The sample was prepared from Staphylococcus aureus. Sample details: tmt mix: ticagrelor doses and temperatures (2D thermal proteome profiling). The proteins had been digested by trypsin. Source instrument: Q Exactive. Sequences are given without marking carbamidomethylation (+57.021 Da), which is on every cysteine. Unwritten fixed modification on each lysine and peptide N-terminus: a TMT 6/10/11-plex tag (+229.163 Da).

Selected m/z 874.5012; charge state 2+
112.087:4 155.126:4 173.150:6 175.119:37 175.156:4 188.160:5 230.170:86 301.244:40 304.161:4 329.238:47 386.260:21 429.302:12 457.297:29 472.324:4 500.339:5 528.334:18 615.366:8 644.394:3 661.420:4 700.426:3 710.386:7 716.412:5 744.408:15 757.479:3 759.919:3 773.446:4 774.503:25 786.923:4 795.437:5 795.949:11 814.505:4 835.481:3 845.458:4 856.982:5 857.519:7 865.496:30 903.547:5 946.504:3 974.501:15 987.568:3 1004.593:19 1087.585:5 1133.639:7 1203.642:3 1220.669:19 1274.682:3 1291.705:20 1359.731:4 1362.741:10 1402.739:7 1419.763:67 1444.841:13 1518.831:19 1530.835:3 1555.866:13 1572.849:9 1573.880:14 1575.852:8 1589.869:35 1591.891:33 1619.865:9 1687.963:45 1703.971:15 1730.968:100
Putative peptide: VGAASETELKER [99%]
Explained intensity: 64% | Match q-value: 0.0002 | Neutral mass: 1746.988 Da | Residues whose order the peaks leave open: none
Fragment matches: whole tag = 230.17 | y11 = 1419.76 | b1 = 329.24 | a1 = 301.24 | y1 = 175.12 | parent-H2O²⁺ = 865.50 | b3 = 457.30 | y4 = 774.50 | b2 = 386.26 | y9 = 1291.71 | y6 = 1004.59 | y8 = 1220.67 | b4 = 528.33 | b6 = 744.41 | b8 = 974.50 | b11 = 1573.88 | b11-H2O = 1555.87 | b10 = 1444.84 | a3 = 429.30 | y10 = 1362.74 | b5 = 615.37 | y11-NH3 = 1402.74 | y7 = 1133.64 | y11²⁺ = 710.39 | b9 = 1087.59 | a6 = 716.41 | a4 = 500.34 | y5 = 903.55 | y3 = 661.42 | y2 = 304.16 | b7 = 845.46 | imm. R-NH3 = 112.09 | y4-NH3 = 757.48 | y8-NH3 = 1203.64 | y3-NH3 = 644.39 | y6-NH3 = 987.57 | y9-NH3 = 1274.68 | a8 = 946.50